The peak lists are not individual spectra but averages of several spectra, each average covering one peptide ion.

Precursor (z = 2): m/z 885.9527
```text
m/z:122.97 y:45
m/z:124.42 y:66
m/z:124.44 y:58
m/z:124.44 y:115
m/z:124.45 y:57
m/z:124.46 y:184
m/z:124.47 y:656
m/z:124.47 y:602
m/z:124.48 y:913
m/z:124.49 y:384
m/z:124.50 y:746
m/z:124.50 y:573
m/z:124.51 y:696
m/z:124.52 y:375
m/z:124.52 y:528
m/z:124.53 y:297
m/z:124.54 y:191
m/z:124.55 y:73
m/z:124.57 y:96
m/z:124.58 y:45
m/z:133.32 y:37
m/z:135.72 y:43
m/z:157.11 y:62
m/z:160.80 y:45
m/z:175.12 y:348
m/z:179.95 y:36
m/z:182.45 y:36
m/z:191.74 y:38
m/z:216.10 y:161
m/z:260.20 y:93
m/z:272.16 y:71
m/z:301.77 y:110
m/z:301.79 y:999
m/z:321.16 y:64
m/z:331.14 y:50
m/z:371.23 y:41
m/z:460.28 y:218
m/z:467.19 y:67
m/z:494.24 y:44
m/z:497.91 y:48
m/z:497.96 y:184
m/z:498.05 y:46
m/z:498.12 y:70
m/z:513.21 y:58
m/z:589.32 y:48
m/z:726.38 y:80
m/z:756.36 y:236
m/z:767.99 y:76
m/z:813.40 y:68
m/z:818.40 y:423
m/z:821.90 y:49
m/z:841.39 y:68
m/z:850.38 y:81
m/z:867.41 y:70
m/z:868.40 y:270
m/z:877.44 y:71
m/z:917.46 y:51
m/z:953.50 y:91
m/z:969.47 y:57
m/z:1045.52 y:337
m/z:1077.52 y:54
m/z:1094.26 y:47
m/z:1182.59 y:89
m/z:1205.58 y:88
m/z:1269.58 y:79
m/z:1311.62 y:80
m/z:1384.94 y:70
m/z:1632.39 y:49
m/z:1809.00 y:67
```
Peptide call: RGTSSTLDVQHEAELK (probable, 90%)
PTMs: none | Formula: C73H123N23O28 | Intensity explained: 15% | Order not fixed by the main ion series: R1-D8, A13-E14, L15-K16
Peak labels:
| m/z | ion |
|---|---|
| 818.40 | b8 |
| 1045.52 | b10 |
| 756.36 | b14 2+ |
| 460.28 | y4 |
| 260.20 | y2 |
| 953.50 | y8 |
| 1182.59 | b11 |
| 726.38 | y6 |
| 1311.62 | b12 |
| 877.44 | parent-NH3 2+ |
| 917.46 | b9 |
| 589.32 | y5 |
| 371.23 | y3-H2O |

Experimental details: The biological source of the sample is Escherichia coli. Fragmentation technique: HCD.